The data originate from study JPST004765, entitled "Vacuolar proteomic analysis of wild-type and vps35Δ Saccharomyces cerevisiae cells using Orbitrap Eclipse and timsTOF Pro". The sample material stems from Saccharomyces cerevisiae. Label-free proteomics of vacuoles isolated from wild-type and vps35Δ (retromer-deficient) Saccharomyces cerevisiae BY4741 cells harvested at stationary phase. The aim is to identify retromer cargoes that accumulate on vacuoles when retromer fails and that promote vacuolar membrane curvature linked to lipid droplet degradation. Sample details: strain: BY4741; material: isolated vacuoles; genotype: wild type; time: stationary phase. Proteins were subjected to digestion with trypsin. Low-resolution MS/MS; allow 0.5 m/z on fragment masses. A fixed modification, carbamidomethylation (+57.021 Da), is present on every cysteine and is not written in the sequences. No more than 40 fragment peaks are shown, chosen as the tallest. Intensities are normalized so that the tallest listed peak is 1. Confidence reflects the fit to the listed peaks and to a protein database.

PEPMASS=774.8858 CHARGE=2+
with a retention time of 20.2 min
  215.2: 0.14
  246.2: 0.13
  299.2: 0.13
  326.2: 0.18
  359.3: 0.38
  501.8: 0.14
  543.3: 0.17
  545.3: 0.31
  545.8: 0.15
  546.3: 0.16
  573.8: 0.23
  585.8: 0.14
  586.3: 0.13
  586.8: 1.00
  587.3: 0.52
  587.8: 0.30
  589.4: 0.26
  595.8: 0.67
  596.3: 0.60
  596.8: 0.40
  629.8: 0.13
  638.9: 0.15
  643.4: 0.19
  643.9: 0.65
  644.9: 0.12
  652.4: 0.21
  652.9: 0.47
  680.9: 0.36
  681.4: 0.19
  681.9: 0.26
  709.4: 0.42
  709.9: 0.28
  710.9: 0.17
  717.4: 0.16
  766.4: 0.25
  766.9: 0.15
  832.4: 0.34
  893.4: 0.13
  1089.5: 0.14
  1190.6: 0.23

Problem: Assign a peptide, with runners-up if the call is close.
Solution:
  SPIYSHFQETLGGL (0.99)

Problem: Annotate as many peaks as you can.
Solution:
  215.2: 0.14 ?
  246.2: 0.13 y(3)
  299.2: 0.13 ?
  326.2: 0.18 ?
  359.3: 0.38 y(4)
  501.8: 0.14 ?
  543.3: 0.17 ?
  545.3: 0.31 ?
  545.8: 0.15 ?
  546.3: 0.16 ?
  573.8: 0.23 ?
  585.8: 0.14 ?
  586.3: 0.13 ?
  586.8: 1.00 ?
  587.3: 0.52 ?
  587.8: 0.30 ?
  589.4: 0.26 y(6)
  595.8: 0.67 b(10)++
  596.3: 0.60 ?
  596.8: 0.40 ?
  629.8: 0.13 ?
  638.9: 0.15 ?
  643.4: 0.19 ?
  643.9: 0.65 ?
  644.9: 0.12 ?
  652.4: 0.21 b(11)++
  652.9: 0.47 ?
  680.9: 0.36 b(12)++
  681.4: 0.19 ?
  681.9: 0.26 ?
  709.4: 0.42 b(13)++
  709.9: 0.28 ?
  710.9: 0.17 ?
  717.4: 0.16 y(7)
  766.4: 0.25 ?
  766.9: 0.15 ?
  832.4: 0.34 b(7)
  893.4: 0.13 ?
  1089.5: 0.14 b(9)
  1190.6: 0.23 b(10)

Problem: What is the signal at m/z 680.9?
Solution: The m/z 680.9 peak is b(12)++, meaning the first 12 residues (SPIYSHFQETLG), charge 2+.

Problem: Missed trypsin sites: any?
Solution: Count: 0.